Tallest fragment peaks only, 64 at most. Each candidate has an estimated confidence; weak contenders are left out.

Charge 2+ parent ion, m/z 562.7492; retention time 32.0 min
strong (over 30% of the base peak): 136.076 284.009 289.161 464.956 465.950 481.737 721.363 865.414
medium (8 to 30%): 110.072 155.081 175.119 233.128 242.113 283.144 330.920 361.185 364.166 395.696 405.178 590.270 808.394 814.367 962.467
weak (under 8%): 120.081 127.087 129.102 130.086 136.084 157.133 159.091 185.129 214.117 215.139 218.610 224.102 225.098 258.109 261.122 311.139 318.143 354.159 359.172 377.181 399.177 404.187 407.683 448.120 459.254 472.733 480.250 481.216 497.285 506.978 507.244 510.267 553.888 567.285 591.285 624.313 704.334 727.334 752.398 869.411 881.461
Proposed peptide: YFSHWN[Deamidated]NR
Est. probability: 0.95
PTMs: deamidation on N6; Bond coverage: 7 of 7; Protein's organism: Homo sapiens; Observed mass: 1123.484 Da; Residues whose order the peaks leave open: none
Interpreted peaks:
* 110.072 = immonium H
* 120.081 = immonium F
* 136.076 = immonium Y
* 159.091 = immonium W
* 175.119 = y1
* 283.144 = a2
* 289.161 = y2
* 311.139 = b2
* 364.166 = y5++
* 404.187 = y3
* 407.683 = y6++
* 481.216 = y7++
* 590.270 = y4
* 727.334 = y5
* 814.367 = y6

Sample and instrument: Source organism: Homo sapiens. Digestion protease: trypsin. MS2 fragmentation method: HCD.